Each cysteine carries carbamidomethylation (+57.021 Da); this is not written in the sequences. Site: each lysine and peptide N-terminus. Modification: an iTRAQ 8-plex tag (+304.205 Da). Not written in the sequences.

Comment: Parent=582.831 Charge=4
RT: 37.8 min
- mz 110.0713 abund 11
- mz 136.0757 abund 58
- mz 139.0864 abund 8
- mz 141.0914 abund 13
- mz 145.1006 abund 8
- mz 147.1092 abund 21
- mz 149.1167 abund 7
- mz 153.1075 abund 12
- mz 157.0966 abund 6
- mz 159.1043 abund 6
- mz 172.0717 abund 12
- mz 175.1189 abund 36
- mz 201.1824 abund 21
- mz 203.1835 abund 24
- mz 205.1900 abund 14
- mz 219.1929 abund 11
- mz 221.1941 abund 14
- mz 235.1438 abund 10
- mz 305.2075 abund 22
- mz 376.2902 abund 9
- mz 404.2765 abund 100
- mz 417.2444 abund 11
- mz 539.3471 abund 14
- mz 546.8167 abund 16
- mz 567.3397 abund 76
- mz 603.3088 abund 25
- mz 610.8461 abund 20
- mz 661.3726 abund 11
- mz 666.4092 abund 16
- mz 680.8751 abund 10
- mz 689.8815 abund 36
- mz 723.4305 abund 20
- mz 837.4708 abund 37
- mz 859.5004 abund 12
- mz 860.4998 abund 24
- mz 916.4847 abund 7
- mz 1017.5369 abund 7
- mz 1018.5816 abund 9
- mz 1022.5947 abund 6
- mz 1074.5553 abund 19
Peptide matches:
1) VYVGNLGTGAGKGELER: confident
Modified residues: only the fixed ones
Backbone bonds with an ion: 12 of 16
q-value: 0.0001
From protein: Serine/arginine-rich splicing factor 7 (SRSF7, A0A8C2PH42)
Taxon: Capra hircus
Order not shown by the fragments: G9-A10, G11-K12, G13-E14, L15-E16
Fragment assignments:
- mz 110.0713 abund 11 n/a
- mz 136.0757 abund 58 Y immonium
- mz 139.0864 abund 8 n/a
- mz 141.0914 abund 13 n/a
- mz 145.1006 abund 8 n/a
- mz 147.1092 abund 21 n/a
- mz 149.1167 abund 7 n/a
- mz 153.1075 abund 12 n/a
- mz 157.0966 abund 6 internal VG
- mz 159.1043 abund 6 n/a
- mz 172.0717 abund 12 internal GN
- mz 175.1189 abund 36 y1
- mz 201.1824 abund 21 n/a
- mz 203.1835 abund 24 n/a
- mz 205.1900 abund 14 n/a
- mz 219.1929 abund 11 n/a
- mz 221.1941 abund 14 n/a
- mz 235.1438 abund 10 n/a
- mz 305.2075 abund 22 n/a
- mz 376.2902 abund 9 a1
- mz 404.2765 abund 100 b1
- mz 417.2444 abund 11 y3
- mz 539.3471 abund 14 a2
- mz 546.8167 abund 16 y7 2+
- mz 567.3397 abund 76 b2
- mz 603.3088 abund 25 y5
- mz 610.8461 abund 20 y9 2+
- mz 661.3726 abund 11 y10 2+
- mz 666.4092 abund 16 b3
- mz 680.8751 abund 10 y11-H2O 2+
- mz 689.8815 abund 36 y11 2+
- mz 723.4305 abund 20 b4
- mz 837.4708 abund 37 b5
- mz 859.5004 abund 12 n/a
- mz 860.4998 abund 24 n/a
- mz 916.4847 abund 7 n/a
- mz 1017.5369 abund 7 n/a
- mz 1018.5816 abund 9 y6-NH3
- mz 1022.5947 abund 6 n/a
- mz 1074.5553 abund 19 n/a

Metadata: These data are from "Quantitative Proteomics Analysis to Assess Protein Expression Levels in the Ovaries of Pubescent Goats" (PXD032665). The sample is from Capra hircus. Sample details: strain: Anhui white goat; material: ovary; itraq mix: prepubertal and pubertal ovaries. Digest: trypsin. Measured on Q Exactive HF.